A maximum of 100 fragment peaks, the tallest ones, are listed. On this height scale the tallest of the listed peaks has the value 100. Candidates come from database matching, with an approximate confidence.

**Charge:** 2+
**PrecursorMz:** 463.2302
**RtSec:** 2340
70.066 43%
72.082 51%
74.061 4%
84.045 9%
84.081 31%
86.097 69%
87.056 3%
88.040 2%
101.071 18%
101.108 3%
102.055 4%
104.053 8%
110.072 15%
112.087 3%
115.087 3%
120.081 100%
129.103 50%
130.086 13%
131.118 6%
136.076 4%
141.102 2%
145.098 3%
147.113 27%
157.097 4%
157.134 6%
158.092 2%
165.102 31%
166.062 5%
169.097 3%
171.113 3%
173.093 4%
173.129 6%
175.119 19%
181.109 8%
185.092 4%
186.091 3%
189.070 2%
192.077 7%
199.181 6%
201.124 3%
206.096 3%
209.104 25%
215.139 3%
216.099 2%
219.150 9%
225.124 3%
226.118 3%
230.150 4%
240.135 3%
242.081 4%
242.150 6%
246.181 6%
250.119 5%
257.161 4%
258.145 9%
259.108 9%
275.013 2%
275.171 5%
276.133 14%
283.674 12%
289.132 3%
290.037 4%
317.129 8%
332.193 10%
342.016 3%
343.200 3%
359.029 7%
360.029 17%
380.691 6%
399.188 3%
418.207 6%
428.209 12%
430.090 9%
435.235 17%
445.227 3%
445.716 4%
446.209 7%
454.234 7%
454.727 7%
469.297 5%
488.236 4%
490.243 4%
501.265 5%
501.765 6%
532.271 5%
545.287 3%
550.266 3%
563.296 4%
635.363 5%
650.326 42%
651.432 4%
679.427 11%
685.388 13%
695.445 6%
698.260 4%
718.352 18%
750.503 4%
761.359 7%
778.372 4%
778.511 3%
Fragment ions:
175.119: y1
435.235: y3
563.296: y4
650.326: y5
276.133: b2
158.092: y1-NH3
418.207: y3-NH3
545.287: y4-H2O
761.359: y6-NH3
380.691: y6-H2O^2
259.108: b2-NH3
70.066: immonium P
84.045: immonium Q-NH3
101.071: immonium Q
112.087: immonium R-NH3
120.081: immonium F
136.076: immonium Y
Proposed peptide: FQSQPYR
Match confidence: 98%
Molecular formula: C42H60N12O12
Cleavages seen: 4 of 6
Residues the ladder does not order: F1-Q2, P5-Y6

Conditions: The study covers Homo sapiens and Mus musculus. Peptides were generated by digestion with trypsin. What were the spectra measured on? Q Exactive.